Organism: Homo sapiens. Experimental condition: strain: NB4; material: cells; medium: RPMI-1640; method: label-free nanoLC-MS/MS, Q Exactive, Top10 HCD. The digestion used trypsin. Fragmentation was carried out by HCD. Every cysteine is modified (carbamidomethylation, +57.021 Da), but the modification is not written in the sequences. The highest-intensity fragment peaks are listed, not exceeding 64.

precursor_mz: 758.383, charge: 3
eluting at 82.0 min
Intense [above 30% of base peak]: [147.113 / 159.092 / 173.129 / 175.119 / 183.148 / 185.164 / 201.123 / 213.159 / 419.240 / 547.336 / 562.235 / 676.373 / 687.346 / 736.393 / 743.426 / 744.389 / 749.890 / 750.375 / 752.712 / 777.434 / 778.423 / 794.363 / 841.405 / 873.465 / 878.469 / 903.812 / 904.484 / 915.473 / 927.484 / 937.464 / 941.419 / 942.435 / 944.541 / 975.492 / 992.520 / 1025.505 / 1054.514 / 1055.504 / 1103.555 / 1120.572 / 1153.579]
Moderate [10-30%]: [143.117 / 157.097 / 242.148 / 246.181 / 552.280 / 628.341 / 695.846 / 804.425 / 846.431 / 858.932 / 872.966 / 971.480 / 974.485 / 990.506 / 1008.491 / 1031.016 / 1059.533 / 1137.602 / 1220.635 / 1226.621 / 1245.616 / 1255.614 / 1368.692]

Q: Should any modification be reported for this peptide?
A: Yes. What should be reported: carbamylation on the N-terminus.

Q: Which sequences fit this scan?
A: (carb)-GIWEHQFLVQNTTEKPFR (0.90)

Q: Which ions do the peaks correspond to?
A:
ion	m/z
y1 +R	175.119
y3 +PF	419.240
y4 +K	547.336
y5 +E	676.373
y6 +T	777.434
y7 +T	878.469
y8 +N	992.520
y9 +Q	1120.572
y13^2	804.425
y14^2 +H	872.966
y15^2 +E	937.464
y16^3 +W	687.346
b6	794.363
b7 +F	941.419
b8 +L	1054.514
b9 +V	1153.579
y8-NH3	975.492
y9-NH3	1103.555
y9-NH3^2	552.280
precursor-NH3^3	752.712
internal LV-CO	185.164
internal LV	213.159
immonium W	159.092